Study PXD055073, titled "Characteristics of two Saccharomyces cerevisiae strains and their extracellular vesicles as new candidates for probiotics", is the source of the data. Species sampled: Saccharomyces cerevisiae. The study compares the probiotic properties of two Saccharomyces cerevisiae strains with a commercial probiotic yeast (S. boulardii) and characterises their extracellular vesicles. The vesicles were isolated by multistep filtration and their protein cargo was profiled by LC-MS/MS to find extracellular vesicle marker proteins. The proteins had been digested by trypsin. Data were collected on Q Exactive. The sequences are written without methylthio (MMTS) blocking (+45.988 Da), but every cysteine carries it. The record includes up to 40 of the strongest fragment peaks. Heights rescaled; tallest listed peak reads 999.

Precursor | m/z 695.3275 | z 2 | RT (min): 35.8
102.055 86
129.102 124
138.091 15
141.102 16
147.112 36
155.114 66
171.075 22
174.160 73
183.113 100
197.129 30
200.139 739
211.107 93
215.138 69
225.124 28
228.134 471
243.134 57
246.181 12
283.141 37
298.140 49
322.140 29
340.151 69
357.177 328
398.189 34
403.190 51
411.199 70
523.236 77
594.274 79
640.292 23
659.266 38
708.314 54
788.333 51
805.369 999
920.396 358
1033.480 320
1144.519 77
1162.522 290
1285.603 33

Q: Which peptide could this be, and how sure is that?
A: NLEIDPNAQCVK 99%

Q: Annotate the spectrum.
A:
147.11 y1
246.18 y2
523.24 y4
594.27 y5
708.31 y6
805.37 y7
403.19 y7++
920.40 y8
1033.48 y9
1162.52 y10
228.13 b2
357.18 b3
129.10 y1-H2O
1144.52 y10-H2O
211.11 b2-NH3
340.15 b3-NH3
200.14 a2
215.14 internal-LE-CO
225.12 internal-LE-H2O
243.13 internal-LE
283.14 internal-PNA
411.20 internal-PNAQ
659.27 internal-PNAQCV
102.06 imm. E

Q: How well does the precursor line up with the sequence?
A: m/z calculated: 695.3287. Resulting error: -1.7 ppm.

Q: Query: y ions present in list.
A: y1, y2, y4, y5, y6, y7, y8, y9 and y10.

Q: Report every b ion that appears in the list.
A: b2 and b3.